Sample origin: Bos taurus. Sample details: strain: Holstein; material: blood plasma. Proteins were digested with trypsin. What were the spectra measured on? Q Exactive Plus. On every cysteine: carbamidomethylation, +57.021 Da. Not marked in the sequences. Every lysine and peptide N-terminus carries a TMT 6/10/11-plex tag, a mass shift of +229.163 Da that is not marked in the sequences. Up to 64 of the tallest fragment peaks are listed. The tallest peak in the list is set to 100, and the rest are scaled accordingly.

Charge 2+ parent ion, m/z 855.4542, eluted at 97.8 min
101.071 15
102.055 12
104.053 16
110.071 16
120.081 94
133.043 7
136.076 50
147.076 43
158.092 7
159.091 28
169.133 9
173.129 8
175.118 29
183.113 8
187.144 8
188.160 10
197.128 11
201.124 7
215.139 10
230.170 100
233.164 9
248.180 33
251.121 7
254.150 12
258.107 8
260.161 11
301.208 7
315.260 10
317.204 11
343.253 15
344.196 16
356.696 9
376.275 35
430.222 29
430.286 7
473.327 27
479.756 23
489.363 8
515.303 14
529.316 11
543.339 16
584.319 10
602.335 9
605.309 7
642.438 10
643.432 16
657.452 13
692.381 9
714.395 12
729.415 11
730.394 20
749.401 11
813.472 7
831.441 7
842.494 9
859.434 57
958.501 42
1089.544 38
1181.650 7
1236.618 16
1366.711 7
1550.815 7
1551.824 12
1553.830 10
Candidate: SPTSQEVMFLTIQ
Confidence in the match: very high
Alternatives: -
PTMs: only the fixed ones | Mass error: +1.7 ppm | Bonds covered: 10 of 12 | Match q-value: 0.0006 | Source protein: Alpha-2-macroglobulin (A2M, Q7SIH1) | Position in protein: 94-106 | Protein's organism: Bos taurus
Identified fragments: 147.076 is y1, 260.161 is y2, 317.204 is b1, 515.303 is b3, 602.335 is b4, 730.394 is b5, 859.434 is b6, 958.501 is b7, 1089.544 is b8, 1236.618 is b9, 584.319 is b4-18, 831.441 is a6, 101.071 is Imm-Q, 102.055 is Imm-E, 104.053 is Imm-M, 120.081 is Imm-F, 230.170 is intact tag